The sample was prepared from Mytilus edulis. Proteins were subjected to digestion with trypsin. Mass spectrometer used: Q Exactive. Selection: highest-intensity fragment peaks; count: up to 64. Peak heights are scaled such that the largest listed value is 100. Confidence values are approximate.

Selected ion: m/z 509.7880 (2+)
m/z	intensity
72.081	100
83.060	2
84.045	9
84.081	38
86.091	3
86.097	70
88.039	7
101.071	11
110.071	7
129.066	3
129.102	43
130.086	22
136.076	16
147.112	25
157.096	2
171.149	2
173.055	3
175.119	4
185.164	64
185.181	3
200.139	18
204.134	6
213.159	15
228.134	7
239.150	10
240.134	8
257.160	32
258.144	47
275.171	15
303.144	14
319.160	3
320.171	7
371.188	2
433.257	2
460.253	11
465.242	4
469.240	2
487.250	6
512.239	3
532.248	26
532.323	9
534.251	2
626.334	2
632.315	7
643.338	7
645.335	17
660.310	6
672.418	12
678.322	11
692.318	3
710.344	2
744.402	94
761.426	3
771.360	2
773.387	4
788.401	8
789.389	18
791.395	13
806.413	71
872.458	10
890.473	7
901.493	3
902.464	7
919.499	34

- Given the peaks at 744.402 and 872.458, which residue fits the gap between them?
  Between the peaks lies a gap of 128.056, matching glutamine (Q), for which the residue mass is 128.059.

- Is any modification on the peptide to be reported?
  Nope.

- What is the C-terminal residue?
  Lysine, i.e. K.

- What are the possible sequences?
  VLYRPDQK - 0.98

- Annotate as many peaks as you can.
  imm. V 72.081 | imm. Q-NH3 84.045 | imm. K-NH3 84.081 | imm. L/I 86.097 | imm. D 88.039 | imm. Q 101.071 | y1-H2O 129.102 | y1-NH3 130.086 | imm. Y 136.076 | y1 147.112 | a2 185.164 | b2 213.159 | y2-H2O 257.160 | y2-NH3 258.144 | y2 275.171 | YR internal 320.171 | LYR internal 433.257 | y7^2 460.253 | y4-H2O 469.240 | y4 487.250 | YRPD internal 532.248 | b4 532.323 | b6 744.402 | y6-H2O 788.401 | y6-NH3 789.389 | y6 806.413 | b7 872.458 | y7-H2O 901.493 | y7-NH3 902.464 | y7 919.499

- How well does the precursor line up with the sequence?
  Error in ppm: +0.7 (calculated m/z 509.7876).

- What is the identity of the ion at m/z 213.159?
  The signal at m/z 213.159 is annotated b2: the first 2 residues (VL), charge 1+.

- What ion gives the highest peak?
  At m/z 72.081: imm. V, corresponding to the immonium ion of valine.